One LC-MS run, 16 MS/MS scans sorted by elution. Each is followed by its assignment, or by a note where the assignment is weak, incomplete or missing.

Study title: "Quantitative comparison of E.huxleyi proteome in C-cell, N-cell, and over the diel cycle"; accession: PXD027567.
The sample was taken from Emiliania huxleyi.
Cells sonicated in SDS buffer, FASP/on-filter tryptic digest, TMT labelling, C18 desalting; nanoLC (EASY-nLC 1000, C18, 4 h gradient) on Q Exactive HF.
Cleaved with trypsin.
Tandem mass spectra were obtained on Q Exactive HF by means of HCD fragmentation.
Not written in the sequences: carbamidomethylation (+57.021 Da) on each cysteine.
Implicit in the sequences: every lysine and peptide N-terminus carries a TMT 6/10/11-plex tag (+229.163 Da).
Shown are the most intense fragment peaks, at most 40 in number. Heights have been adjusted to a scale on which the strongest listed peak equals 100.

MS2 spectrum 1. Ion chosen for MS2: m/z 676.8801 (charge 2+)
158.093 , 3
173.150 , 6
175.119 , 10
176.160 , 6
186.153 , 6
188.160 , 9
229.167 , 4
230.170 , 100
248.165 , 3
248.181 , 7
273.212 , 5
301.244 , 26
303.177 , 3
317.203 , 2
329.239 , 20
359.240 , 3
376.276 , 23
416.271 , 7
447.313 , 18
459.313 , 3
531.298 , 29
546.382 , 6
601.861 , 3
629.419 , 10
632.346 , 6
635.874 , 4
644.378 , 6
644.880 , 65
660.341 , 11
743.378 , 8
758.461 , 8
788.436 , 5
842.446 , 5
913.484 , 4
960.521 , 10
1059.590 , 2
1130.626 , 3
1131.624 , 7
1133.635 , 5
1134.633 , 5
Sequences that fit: {"VSDEM[Oxidation]VAK": 0.99}
Measured neutral mass: 1351.746 Da
Interpreted peaks:
mz,ion
230.17,cleaved tag
301.24,a1
329.24,b1
376.28,y1
416.27,b2
447.31,y2
531.30,b3
546.38,y3
629.42,y4-CH4SO
632.35,a4
644.88,parent-CH4SO^2+
660.34,b4
743.38,b5-CH4SO
758.46,y5-CH4SO
842.45,b6-CH4SO
913.48,b7-CH4SO
960.52,y7-CH4SO

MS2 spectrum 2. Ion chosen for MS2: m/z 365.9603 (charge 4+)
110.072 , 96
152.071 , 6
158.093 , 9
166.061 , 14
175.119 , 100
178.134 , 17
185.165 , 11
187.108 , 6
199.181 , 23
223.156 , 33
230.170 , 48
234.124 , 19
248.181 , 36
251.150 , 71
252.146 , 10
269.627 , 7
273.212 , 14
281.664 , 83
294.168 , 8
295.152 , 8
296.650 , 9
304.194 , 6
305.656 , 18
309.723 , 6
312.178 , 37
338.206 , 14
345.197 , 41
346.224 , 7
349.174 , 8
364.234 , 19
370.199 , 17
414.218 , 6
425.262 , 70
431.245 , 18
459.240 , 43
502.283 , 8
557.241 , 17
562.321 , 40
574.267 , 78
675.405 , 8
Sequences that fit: {"DNDVILHLHR": 0.99}
Measured neutral mass: 1459.812 Da
Interpreted peaks:
mz,ion
110.07,immonium H
158.09,y1-NH3
175.12,y1
223.16,int LH-CO
230.17,cleaved tag
251.15,int LH
281.66,y4^2+
294.17,y2-H2O
295.15,y2-NH3
312.18,y2
338.21,y5^2+
345.20,b1
364.23,int ILH
425.26,y3
431.25,a2
459.24,b2
557.24,b3-NH3
562.32,y4
574.27,b3
675.41,y5

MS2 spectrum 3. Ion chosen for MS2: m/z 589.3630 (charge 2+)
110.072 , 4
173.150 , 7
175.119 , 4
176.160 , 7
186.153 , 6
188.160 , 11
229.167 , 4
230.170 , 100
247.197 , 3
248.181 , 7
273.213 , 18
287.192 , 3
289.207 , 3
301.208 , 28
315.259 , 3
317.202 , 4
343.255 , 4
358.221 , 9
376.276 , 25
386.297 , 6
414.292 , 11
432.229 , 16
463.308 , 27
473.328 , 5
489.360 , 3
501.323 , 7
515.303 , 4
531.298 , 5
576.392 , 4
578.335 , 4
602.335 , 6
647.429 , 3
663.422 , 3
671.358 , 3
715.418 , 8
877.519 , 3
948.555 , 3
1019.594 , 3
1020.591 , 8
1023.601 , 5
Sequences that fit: {"AISVDSK": 0.90}
Measured neutral mass: 1176.711 Da
Interpreted peaks:
mz,ion
230.17,cleaved tag
273.21,a1
301.21,b1
376.28,y1
386.30,a2
414.29,b2
463.31,y2
473.33,a3
501.32,b3
578.34,y3
715.42,b5
877.52,y6

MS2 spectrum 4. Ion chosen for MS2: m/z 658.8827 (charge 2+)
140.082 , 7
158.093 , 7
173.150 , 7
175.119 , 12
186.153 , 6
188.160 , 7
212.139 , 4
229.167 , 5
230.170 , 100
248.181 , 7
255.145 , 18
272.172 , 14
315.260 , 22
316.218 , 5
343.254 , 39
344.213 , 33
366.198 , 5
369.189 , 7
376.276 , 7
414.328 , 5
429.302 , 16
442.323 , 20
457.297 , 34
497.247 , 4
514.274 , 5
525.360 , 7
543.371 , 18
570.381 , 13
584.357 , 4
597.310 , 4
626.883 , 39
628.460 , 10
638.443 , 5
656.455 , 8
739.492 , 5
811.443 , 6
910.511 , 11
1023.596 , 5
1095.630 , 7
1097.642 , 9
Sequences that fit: {"LVTIM[Oxidation]QNPR": 0.99}
Measured neutral mass: 1315.751 Da
Interpreted peaks:
mz,ion
158.09,y1-NH3
175.12,y1
230.17,cleaved tag
255.15,y2-NH3
272.17,y2
315.26,a1
343.25,b1
369.19,y3-NH3
414.33,a2
442.32,b2
497.25,y4-NH3
514.27,y4
525.36,b3-H2O
543.37,b3
597.31,y5-CH4SO
626.88,parent-CH4SO^2+
628.46,a4
638.44,b4-H2O
656.46,b4
739.49,b5-CH4SO
811.44,y7-CH4SO
910.51,y8-CH4SO

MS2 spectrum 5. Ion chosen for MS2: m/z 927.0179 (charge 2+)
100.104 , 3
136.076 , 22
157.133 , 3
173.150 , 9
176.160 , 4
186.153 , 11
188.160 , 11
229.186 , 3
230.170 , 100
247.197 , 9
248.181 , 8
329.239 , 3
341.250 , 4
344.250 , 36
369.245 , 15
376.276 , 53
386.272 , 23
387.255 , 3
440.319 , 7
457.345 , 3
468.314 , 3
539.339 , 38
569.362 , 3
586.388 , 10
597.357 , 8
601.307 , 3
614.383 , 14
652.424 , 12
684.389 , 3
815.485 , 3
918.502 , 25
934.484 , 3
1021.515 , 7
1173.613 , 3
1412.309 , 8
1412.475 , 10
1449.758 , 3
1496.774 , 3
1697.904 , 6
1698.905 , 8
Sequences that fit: {"RVESYSSYIYK": 0.99}
Measured neutral mass: 1852.021 Da
Interpreted peaks:
mz,ion
136.08,immonium Y
230.17,cleaved tag
376.28,y1
386.27,b1
457.35,a2
468.31,b2-NH3
539.34,y2
586.39,a3
597.36,b3-NH3
601.31,b8^2+
614.38,b3
652.42,y3
684.39,b4-NH3
815.49,y4
918.50,parent-NH3^2+
934.48,b6-NH3
1021.52,b7-NH3
1449.76,y10-H2O

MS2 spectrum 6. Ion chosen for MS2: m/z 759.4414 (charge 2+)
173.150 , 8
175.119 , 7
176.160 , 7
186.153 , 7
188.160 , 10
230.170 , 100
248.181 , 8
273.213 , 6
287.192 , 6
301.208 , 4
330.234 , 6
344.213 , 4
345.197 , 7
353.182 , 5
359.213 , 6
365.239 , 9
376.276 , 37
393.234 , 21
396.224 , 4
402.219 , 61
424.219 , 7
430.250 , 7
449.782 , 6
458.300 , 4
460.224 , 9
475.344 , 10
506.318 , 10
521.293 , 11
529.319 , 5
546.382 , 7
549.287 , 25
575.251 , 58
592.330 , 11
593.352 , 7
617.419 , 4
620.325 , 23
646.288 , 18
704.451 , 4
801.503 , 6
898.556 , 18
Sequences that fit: {"GDFAPPSAAVK": 0.99}
Measured neutral mass: 1516.868 Da
Interpreted peaks:
mz,ion
230.17,cleaved tag
287.19,b1
344.21,y5-NH3^2+
353.18,int APPS
376.28,y1
402.22,b2
424.22,int PPSAA
449.78,y7^2+
475.34,y2
521.29,a3
546.38,y3
549.29,b3
592.33,a4
617.42,y4
620.33,b4
704.45,y5
801.50,y6
898.56,y7

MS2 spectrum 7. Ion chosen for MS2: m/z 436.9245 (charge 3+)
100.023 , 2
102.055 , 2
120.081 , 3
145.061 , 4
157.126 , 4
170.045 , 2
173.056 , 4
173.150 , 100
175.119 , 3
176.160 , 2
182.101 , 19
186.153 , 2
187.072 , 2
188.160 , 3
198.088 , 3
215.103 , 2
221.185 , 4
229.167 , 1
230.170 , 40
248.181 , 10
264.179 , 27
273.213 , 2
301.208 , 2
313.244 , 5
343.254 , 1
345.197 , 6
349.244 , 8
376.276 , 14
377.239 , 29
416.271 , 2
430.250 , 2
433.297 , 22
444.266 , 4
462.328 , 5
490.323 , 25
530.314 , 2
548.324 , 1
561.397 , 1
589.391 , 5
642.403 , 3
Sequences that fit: {"FLVDGDGK": 0.99}
Measured neutral mass: 1307.752 Da
Interpreted peaks:
mz,ion
120.08,immonium F
230.17,cleaved tag
349.24,a1
376.28,y1
377.24,b1
416.27,y2-NH3
433.30,y2
462.33,a2
490.32,b2
530.31,y3-H2O
548.32,y3
561.40,a3
589.39,b3

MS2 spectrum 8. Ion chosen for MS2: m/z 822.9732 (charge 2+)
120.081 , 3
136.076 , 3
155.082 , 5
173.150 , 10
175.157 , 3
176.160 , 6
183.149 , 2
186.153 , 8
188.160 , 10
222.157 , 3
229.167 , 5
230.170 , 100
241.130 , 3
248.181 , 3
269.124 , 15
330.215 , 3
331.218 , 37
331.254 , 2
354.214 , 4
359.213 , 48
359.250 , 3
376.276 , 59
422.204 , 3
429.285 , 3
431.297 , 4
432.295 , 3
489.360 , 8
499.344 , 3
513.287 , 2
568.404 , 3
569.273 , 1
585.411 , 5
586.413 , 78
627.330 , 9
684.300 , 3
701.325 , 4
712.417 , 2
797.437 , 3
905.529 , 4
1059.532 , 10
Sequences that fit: {"EPGNLGFDPLK": 0.99}
Measured neutral mass: 1643.932 Da
Interpreted peaks:
mz,ion
120.08,immonium F
155.08,int PG
230.17,cleaved tag
269.12,int PGN
331.22,a1
359.21,b1
359.25,y1-NH3
376.28,y1
489.36,y2
513.29,b3
568.40,y3-H2O
586.41,y3
627.33,b4
797.44,b6
905.53,y6
1059.53,b8

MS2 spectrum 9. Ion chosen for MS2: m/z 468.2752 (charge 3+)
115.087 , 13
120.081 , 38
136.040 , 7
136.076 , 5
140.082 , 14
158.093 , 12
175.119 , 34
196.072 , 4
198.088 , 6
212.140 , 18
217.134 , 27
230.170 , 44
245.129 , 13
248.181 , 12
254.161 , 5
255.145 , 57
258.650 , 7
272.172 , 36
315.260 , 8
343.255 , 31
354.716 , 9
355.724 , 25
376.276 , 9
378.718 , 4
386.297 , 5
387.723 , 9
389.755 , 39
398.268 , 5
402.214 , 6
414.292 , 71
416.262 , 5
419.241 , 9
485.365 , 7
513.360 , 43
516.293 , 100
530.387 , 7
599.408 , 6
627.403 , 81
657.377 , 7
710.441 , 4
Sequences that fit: {"LAVNM[Oxidation]IPFPR": 0.99}
Measured neutral mass: 1401.804 Da
Interpreted peaks:
mz,ion
120.08,immonium F
158.09,y1-NH3
175.12,y1
217.13,int PF-CO
230.17,cleaved tag
245.13,int PF
254.16,y2-H2O
255.15,y2-NH3
258.65,y4^2+
272.17,y2
315.26,a1
343.26,b1
386.30,a2
402.21,y3-NH3
414.29,b2
419.24,y3
485.37,a3
513.36,b3
516.29,y4
599.41,a4
627.40,b4
710.44,b5-CH4SO

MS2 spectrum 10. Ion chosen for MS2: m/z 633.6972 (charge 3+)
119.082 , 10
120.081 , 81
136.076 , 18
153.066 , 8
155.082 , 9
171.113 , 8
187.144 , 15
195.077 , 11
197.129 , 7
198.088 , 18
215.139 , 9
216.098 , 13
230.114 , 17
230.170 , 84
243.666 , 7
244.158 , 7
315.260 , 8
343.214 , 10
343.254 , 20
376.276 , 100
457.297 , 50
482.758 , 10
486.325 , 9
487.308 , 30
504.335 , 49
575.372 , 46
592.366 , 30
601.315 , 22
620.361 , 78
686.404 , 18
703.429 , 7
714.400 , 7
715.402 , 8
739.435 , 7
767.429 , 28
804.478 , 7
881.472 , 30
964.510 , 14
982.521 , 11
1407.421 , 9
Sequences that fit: {"LNYFNTLTQAQK": 0.99}
Measured neutral mass: 1898.070 Da
Interpreted peaks:
mz,ion
120.08,immonium F
136.08,immonium Y
187.14,int TL-CO
197.13,int TL-H2O
198.09,int NT-H2O
215.14,int TL
216.10,int NT
230.11,int TQ
230.17,cleaved tag
244.16,y2-NH3^2+
315.26,a1
343.25,b1
376.28,y1
457.30,b2
486.33,y2-H2O
487.31,y2-NH3
504.34,y2
575.37,y3
592.37,a3
620.36,b3
686.40,y4-NH3
703.43,y4
739.44,a4
767.43,b4
804.48,y5
881.47,b5
964.51,b6-H2O
982.52,b6

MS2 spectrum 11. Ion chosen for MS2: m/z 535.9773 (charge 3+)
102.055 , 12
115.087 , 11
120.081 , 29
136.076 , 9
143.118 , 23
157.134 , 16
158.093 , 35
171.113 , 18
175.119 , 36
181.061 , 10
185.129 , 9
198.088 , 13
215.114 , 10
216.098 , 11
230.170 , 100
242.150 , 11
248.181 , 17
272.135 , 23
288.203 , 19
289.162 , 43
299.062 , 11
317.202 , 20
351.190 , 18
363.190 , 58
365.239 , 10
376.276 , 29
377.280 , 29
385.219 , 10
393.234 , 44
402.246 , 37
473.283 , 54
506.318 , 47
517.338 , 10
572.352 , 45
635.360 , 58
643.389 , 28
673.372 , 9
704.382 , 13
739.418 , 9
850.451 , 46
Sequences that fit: {"YLESQLAVALGGR": 0.99}
Measured neutral mass: 1604.910 Da
Interpreted peaks:
mz,ion
102.06,immonium E
136.08,immonium Y
143.12,int AV-CO
157.13,int LA-CO
158.09,y1-NH3
171.11,int AV
175.12,y1
185.13,int LA
198.09,int SQ-H2O
215.11,y2-NH3
216.10,int SQ
230.17,cleaved tag
242.15,int QL
272.14,y3-NH3
289.16,y3
365.24,a1
385.22,y4-NH3
393.23,b1
402.25,y4
473.28,y5
506.32,b2
572.35,y6
635.36,b3
643.39,y7
704.38,b4-H2O
850.45,b5

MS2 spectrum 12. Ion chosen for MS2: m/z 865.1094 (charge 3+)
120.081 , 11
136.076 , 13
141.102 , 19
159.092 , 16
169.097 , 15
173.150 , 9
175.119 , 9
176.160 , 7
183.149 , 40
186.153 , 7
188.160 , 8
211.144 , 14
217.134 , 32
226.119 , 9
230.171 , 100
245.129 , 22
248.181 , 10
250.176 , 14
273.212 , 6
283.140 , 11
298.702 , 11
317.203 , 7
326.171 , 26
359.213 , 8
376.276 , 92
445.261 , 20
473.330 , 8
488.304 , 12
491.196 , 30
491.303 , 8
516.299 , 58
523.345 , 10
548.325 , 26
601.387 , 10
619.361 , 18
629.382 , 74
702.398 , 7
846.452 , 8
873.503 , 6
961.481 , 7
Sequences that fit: {"SQALPFM[Oxidation]DAPAPLDGSMAGDK": 0.65, "SQALPFMDAPAPLDGSM[Oxidation]AGDK": 0.25}
Measured neutral mass: 2592.306 Da
Interpreted peaks (top candidate):
mz,ion
120.08,immonium F
141.10,int AP-CO
169.10,int AP
183.15,int LP-CO
211.14,int LP
217.13,int PF-CO
230.17,cleaved tag
245.13,int PF
317.20,b1
326.17,int PLD
376.28,y1
445.26,b2
488.30,a3
491.30,y2
516.30,b3
548.33,y3
601.39,a4
619.36,y4
629.38,b4
873.50,b6

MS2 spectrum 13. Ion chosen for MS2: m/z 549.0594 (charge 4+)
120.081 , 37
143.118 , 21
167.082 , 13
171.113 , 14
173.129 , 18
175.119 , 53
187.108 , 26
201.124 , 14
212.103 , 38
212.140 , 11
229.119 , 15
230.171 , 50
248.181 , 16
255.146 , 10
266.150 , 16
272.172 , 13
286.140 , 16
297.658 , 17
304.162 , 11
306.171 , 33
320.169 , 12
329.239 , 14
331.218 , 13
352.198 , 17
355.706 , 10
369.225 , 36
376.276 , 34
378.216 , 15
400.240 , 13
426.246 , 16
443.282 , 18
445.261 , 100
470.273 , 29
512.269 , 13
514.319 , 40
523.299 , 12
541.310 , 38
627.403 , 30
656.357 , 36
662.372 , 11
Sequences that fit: {"TNPNVGLDVEALSLATPPR": 0.90}
Measured neutral mass: 2192.208 Da
Interpreted peaks:
mz,ion
143.12,int GL-CO
171.11,int GL
173.13,int LS-CO
175.12,y1
201.12,int LS
212.10,int NP
229.12,int LD
230.17,cleaved tag
255.15,y2-NH3
272.17,y2
286.14,int GLD
331.22,b1
352.20,y3-NH3
369.23,y3
445.26,b2
470.27,y4
514.32,a3
523.30,y5-H2O
541.31,y5
656.36,b4

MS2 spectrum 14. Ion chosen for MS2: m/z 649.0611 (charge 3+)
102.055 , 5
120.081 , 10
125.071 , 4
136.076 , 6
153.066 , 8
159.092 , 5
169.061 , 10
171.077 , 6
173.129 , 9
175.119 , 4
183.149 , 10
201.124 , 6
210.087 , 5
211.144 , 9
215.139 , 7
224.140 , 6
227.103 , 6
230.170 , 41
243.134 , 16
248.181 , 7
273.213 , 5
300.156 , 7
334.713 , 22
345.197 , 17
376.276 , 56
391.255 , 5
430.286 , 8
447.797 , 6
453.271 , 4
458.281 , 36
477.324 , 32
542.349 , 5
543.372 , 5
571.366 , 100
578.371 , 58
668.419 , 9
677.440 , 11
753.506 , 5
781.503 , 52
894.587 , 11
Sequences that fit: {"DLLPLLEGSTVTTK": 0.99}
Measured neutral mass: 1944.161 Da
Interpreted peaks:
mz,ion
102.06,immonium E
173.13,int TV-CO
183.15,int LP-CO
201.12,int TV
211.14,int LP
215.14,int LE-CO
230.17,cleaved tag
243.13,int LE
300.16,int LEG
345.20,b1
376.28,y1
430.29,a2
453.27,int PLLE
458.28,b2
477.32,y2
543.37,a3
571.37,b3
578.37,y3
668.42,b4
677.44,y4
753.51,a5
781.50,b5
894.59,b6

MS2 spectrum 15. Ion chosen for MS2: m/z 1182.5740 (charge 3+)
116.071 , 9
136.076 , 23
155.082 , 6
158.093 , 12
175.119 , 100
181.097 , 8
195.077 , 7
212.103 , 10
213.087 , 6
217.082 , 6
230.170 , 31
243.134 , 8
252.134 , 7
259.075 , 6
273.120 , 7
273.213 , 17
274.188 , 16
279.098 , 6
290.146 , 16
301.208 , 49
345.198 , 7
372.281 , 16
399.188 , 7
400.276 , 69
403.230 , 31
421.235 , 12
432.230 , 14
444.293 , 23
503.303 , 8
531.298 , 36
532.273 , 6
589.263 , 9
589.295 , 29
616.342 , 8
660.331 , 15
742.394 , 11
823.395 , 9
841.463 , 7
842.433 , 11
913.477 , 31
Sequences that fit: {"AVPCGQAPTAEM[Oxidation]ATELASELLSSYYAGELDR": 0.90}
Measured neutral mass: 3544.700 Da
Interpreted peaks:
mz,ion
136.08,immonium Y
158.09,y1-NH3
175.12,y1
217.08,int SE
230.17,cleaved tag
243.13,int EL
273.12,y2-NH3
273.21,a1
290.15,y2
301.21,b1
372.28,a2
399.19,int PTAE
400.28,b2
403.23,y3
532.27,y4
589.30,y5
660.33,y6
823.40,y7
842.43,b6
913.48,b7

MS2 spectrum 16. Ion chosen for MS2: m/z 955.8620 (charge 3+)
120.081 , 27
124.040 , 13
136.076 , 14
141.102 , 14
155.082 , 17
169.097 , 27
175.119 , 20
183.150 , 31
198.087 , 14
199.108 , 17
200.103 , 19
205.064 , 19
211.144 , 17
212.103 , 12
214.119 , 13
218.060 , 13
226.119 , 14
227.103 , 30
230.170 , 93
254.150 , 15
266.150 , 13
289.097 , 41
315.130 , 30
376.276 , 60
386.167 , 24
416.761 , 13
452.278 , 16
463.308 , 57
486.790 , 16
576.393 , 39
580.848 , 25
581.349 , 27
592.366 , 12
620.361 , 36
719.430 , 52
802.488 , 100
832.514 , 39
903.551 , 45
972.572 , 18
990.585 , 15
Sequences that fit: {"VGSFVLASLGM[Oxidation]AACGAAAAIPELSK": 0.90}
Measured neutral mass: 2864.564 Da
Interpreted peaks:
mz,ion
120.08,immonium F
183.15,int IP-CO
199.11,int PE-CO
200.10,int GAA
205.06,int GM[Oxidation]
211.14,int IP
214.12,int AAA
218.06,int CG
227.10,int PE
230.17,cleaved tag
289.10,int ACG
376.28,y1
463.31,y2
576.39,y3
592.37,a4
620.36,b4
719.43,b5
802.49,y5
832.51,b6
903.55,b7
972.57,b8-H2O
990.59,b8